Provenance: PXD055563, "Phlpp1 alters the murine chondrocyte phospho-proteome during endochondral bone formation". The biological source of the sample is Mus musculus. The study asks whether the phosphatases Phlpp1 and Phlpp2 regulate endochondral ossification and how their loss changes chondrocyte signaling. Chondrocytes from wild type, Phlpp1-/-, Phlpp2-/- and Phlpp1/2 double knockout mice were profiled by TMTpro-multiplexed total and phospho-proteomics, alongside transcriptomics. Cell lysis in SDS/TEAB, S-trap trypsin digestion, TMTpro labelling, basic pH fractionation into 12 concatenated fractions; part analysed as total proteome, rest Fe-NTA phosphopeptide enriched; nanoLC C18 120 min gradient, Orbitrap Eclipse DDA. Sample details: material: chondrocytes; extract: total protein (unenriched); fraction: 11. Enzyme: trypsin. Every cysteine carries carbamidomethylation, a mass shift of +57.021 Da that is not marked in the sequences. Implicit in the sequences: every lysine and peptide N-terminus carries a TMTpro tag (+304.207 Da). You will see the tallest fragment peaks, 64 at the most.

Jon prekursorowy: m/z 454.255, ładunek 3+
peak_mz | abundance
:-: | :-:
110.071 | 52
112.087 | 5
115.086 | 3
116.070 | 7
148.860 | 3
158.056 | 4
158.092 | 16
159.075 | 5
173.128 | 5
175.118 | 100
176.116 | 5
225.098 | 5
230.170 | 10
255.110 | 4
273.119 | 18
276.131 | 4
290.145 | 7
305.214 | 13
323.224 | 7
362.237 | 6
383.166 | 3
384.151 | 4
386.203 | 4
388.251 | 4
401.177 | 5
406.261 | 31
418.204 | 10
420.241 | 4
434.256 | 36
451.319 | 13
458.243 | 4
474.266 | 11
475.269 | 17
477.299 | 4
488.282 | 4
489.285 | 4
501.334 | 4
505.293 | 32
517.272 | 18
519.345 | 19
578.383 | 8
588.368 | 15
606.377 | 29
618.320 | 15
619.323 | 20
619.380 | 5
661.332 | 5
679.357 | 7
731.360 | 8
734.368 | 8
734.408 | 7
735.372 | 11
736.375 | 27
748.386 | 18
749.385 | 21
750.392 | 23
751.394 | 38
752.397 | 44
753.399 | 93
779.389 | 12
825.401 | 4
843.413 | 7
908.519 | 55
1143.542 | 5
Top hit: TLSHTVQDR, 0.99
Modified residues: only the fixed ones | Molecular formula: C51[13C]7H98N16[15N]2O19 | Calculated mass: 1359.7431 Da | Bond coverage: 8 of 8 | Protein: Protein sidekick-2 (Sdk2, Q6V4S5) | Location: 1151-1159 | Observed mass: 1359.743 Da | Residues the ladder does not order: none
Peak assignments:
imm(H): 110.071
imm(R-17): 112.087
y1-17: 158.092
y1: 175.118
y2-17: 273.119
y2: 290.145
cleaved tag: 305.214
y3-17: 401.177
b1: 406.261
y3: 418.204
b2-18: 501.334
y4: 517.272
b2: 519.345
a3: 578.383
b3-18: 588.368
b3: 606.377
y5: 618.320